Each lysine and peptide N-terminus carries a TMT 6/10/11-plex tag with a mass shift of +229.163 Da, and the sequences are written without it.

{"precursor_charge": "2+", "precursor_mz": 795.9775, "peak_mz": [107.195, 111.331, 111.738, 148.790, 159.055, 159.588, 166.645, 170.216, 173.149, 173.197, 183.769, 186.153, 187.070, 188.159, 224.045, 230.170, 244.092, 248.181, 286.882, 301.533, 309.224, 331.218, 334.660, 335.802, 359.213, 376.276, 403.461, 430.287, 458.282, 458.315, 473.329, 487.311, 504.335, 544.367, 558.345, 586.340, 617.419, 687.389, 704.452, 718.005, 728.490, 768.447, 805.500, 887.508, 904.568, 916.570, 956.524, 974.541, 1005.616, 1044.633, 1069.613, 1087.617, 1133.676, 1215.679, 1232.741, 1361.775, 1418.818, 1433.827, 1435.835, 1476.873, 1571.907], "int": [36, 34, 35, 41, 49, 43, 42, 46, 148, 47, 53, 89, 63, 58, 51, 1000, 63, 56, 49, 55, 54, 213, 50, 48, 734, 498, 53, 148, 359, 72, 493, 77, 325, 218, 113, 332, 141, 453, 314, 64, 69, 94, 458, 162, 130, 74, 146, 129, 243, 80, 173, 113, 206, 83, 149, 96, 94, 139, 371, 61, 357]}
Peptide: EVQTVTSIQK
ID confidence: confident, 99%
Formula: C64[13C]8H125N15[15N]2O22 | Error: +0.6 ppm | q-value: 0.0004 | From protein: Ribosome quality control complex subunit NEMF (NEMF, A0A8C0LUQ6) | Position in protein: 511-520 | Precursor neutral mass: 1589.940 Da | Order not fixed by the main ion series: none
Peak identities: whole tag (230.17); a1 (331.22); b1 (359.21); y1 (376.28); a2 (430.29); b2 (458.28); y2-NH3 (487.31); y2 (504.34); a3 (558.35); b3 (586.34); y3 (617.42); b4 (687.39); y4 (704.45); b5-H2O (768.45); y5 (805.50); b6 (887.51); y6 (904.57); b7-H2O (956.52); b7 (974.54); y7 (1005.62); b8-H2O (1069.61); b8 (1087.62); y8 (1133.68); b9 (1215.68); y9 (1232.74)

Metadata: Sample source (organism): Canis lupus familiaris. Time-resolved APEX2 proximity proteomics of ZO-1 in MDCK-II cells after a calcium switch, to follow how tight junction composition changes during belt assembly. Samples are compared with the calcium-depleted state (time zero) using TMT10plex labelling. APEX2 biotin-phenol labelling, SP3 digestion with trypsin, TMT10plex labelling, high-pH fractionation into 6 fractions, nanoLC on Orbitrap Fusion Lumos, data-dependent acquisition. Conditions of this sample: strain: MDCK-II. The protein sample was treated with trypsin for digestion. For these measurements the instrument was Orbitrap Fusion Lumos.